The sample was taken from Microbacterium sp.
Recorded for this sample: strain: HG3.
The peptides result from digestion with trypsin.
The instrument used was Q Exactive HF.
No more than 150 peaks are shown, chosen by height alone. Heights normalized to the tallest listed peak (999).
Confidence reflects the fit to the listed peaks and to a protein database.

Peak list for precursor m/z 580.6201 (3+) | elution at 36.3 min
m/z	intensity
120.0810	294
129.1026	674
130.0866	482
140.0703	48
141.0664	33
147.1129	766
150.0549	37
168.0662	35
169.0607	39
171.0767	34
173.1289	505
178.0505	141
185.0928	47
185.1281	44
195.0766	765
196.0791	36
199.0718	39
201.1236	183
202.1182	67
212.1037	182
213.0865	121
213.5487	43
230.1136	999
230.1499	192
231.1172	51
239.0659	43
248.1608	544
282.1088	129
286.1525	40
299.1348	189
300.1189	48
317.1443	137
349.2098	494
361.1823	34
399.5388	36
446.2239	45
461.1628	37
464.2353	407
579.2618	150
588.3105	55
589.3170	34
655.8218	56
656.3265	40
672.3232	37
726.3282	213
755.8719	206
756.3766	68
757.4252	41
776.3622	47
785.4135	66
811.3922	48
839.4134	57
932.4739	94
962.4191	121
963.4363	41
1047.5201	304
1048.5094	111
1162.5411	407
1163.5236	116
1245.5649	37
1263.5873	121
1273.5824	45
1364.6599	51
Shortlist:
#1 TQSIADREIFDDTTK: very high, 99%
Formula: C73H118N20O29; Monoisotopic mass: 1738.8374 Da; Precursor error: +0.6 ppm; Intensity explained: 67%; Backbone bonds with an ion: 9 of 14; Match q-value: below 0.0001; Measured neutral mass: 1738.838 Da; Residues whose order the peaks leave open: T1-Q2, A5-E8, F10-D11
Identified fragments:
mz,ion
147.1129,y1
248.1608,y2
349.2098,y3
464.2353,y4
726.3282,y6
839.4134,y7
655.8218,y11²⁺
755.8719,y13²⁺
230.1136,b2
317.1443,b3
129.1026,y1-H2O
130.0866,y1-NH3
230.1499,y2-H2O
446.2239,y4-H2O
811.3922,y14-NH3²⁺
212.1037,b2-H2O
213.0865,b2-NH3
299.1348,b3-H2O
300.1189,b3-NH3
202.1182,a2
173.1289,internal SI-CO
185.1281,internal IA
201.1236,internal SI
286.1525,internal RE
120.0810,immonium F
231.1172,b2+i
656.3265,y11²⁺+i
756.3766,y13²⁺+i